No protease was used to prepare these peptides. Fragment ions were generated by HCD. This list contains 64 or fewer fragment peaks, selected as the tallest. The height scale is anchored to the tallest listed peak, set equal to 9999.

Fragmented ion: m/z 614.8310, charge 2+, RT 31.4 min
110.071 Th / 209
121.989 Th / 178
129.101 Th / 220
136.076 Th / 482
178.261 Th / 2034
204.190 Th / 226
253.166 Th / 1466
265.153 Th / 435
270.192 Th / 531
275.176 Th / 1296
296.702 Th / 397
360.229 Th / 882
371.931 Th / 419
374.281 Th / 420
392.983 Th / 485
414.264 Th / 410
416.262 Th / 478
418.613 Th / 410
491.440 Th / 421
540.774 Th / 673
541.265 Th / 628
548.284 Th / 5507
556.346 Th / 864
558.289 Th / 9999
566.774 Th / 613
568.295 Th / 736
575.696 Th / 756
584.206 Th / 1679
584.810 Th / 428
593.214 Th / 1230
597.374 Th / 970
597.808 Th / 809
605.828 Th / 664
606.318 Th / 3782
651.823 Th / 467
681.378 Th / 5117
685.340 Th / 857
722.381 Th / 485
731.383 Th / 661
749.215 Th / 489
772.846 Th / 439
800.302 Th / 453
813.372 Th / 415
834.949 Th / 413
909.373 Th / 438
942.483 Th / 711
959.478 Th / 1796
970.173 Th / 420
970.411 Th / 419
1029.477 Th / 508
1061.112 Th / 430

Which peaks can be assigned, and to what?
416.262 y3
681.378 y5
959.478 y7
558.289 y8^2+
270.192 b2
548.284 b4
685.340 b5
253.166 b2-NH3
540.774 b8-NH3^2+
605.828 precursor-H2O^2+
606.318 precursor-NH3^2+
110.071 immonium H
136.076 immonium Y

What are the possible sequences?
LRYDHQQRL
Estimated confidence: 0.98

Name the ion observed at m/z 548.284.
The peak at m/z 548.284 is the ion b4, which here means the first 4 residues (LRYD), charge 1+.

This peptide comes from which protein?
Casein kinase II subunit alpha' (CSNK2A2, P19784), residues 306 to 314.